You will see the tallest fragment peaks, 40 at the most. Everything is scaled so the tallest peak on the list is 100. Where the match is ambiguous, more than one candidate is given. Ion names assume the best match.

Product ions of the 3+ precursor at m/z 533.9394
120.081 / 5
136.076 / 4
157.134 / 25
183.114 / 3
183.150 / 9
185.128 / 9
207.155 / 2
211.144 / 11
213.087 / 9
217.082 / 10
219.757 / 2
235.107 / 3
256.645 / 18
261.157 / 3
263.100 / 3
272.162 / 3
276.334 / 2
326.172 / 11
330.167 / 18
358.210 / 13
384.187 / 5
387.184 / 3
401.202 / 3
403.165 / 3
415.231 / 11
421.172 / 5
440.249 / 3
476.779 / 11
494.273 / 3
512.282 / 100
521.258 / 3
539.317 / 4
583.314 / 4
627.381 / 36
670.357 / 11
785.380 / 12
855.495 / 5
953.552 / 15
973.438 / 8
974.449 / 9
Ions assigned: 261.157 (y3 +GGK), 358.210 (y4 +P), 415.231 (y5 +G), 512.282 (y6 +P), 256.645 (y6(2+)), 583.314 (y7 +A), 670.357 (y8 +S), 785.380 (y9 +D), 973.438 (y11 +GM), 185.128 (b2 +AI), 272.162 (b3 +S), 401.202 (b4 +E), 627.381 (b6 +LL), 384.187 (y9-H2O(2+)), 157.134 (a2), 217.082 (int. SE), 330.167 (int. ISE), 974.449 (y11+i)
Proposed peptide: AISELLGMDSAPGPGGK 0.99
Monoisotopic mass: 1598.7974 Da; Mass error: -0.6 ppm; Residues whose order the peaks leave open: A1-I2, G7-M8, G15-K17

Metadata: Organisms in this study: Spodoptera frugiperda and Trichoplusia ni. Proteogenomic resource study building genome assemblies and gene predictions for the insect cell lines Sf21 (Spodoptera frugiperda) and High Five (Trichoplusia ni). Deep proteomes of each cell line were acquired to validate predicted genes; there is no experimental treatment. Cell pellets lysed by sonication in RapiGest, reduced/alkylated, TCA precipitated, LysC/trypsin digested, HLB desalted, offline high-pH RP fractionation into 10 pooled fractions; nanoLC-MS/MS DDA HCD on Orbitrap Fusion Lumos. Experimental condition: strain: High Five; material: cells; extract: tryptic peptides, high pH reversed-phase prefractionated; method: MaxQuant Andromeda peak list, HCD FTMS. For digestion, trypsin was used. Note that fragments of known charge are reported as if singly charged.